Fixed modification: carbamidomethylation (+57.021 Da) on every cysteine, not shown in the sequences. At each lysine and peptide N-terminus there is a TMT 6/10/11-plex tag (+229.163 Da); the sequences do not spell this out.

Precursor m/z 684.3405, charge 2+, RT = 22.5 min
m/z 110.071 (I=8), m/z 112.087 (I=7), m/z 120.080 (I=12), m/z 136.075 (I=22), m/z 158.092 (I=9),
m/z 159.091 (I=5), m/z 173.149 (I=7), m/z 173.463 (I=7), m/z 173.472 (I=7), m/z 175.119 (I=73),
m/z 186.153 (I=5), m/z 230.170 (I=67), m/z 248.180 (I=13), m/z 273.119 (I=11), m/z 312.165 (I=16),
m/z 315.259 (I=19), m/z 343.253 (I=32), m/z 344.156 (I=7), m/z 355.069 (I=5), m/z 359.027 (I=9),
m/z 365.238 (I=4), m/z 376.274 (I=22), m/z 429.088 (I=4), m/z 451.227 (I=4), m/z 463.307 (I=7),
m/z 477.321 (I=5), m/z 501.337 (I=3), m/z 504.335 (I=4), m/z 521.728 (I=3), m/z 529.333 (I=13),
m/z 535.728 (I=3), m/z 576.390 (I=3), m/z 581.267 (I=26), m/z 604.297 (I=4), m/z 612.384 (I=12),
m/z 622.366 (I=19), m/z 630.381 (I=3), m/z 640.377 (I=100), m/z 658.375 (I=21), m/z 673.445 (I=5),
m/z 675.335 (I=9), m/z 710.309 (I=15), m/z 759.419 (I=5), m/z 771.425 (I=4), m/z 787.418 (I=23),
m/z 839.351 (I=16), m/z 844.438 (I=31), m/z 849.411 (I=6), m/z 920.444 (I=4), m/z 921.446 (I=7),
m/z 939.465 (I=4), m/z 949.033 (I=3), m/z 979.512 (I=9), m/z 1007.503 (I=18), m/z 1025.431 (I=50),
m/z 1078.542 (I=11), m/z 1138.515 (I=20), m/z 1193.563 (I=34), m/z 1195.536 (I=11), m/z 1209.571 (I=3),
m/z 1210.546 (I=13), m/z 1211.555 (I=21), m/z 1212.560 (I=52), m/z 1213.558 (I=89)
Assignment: LWEEGYADR [very high, 99%]
Monoisotopic mass: 1366.6720 Da
Share of listed intensity explained: 51%
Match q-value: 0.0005
Explained peaks:
y1	175.12
y5	581.27
y6	710.31
y7	839.35
y8	1025.43
b1	343.25
b2	529.33
b3	658.38
b4	787.42
b5	844.44
b6	1007.50
b7	1078.54
b8	1193.56
y1-NH3	158.09
y2-NH3	273.12
y3-NH3	344.16
a1	315.26
a2	501.34
a3	630.38
a4	759.42
a6	979.51
p-H2O^2+	675.34
immonium R-NH3	112.09
immonium Y	136.08
immonium W	159.09
cleaved tag	230.17

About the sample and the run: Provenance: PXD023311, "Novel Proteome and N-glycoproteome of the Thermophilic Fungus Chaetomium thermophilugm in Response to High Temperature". The sample under study is from Thermochaetoides thermophila. Sample details: strain: CGMCC 3.17990; material: mycelium; medium: CCM medium; time: 3 days growth; temperature: 30, 50 and 55 °C mixed in one TMT set; fraction: 5. For digestion, trypsin was used. Instrument: Q Exactive Plus (fragmentation by HCD).